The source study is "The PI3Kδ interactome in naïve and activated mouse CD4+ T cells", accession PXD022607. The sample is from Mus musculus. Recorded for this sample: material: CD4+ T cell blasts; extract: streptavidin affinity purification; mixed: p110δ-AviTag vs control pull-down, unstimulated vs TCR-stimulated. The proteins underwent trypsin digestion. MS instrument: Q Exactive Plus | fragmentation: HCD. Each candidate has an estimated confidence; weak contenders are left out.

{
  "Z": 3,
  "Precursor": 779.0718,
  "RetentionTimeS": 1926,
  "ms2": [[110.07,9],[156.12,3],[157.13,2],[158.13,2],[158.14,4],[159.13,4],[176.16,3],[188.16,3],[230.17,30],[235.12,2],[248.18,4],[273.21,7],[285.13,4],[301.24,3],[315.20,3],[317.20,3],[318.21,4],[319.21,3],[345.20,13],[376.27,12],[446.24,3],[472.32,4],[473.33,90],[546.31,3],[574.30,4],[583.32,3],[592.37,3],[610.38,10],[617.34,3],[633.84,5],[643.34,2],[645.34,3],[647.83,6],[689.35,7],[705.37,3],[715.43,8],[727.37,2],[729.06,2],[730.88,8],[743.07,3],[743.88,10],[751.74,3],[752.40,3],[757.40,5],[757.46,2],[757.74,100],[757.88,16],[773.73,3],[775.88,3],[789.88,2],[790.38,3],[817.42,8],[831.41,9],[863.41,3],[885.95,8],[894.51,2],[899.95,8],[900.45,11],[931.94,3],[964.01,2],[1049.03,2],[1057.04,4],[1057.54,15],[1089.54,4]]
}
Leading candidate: [+229.1629]-DTQAM[+31.9898]K[+229.1629]EM[+15.9949]HFHPK[+229.1629], probability 90%
Precursor error: -5.7 ppm
Bond coverage: 11 of 12
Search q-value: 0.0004
Observed mass: 2334.194 Da
Assignments:
- 757.74: p-CH4SO+++
- 473.33: y2
- 230.17: cleaved tag
- 345.20: b1
- 376.27: y1
- 610.38: y3
- 110.07: imm H
- 647.83: b7++
- 574.30: b3
- 446.24: b2
- 583.32: b6++
- 863.41: b10++
- 790.38: b9++ isotope
- 546.31: a3
- 645.34: b4
- 931.94: b11++
- 317.20: a1
- 592.37: y3-H2O
- 617.34: a4
- 757.46: y4
- 789.88: b9++
- 894.51: y5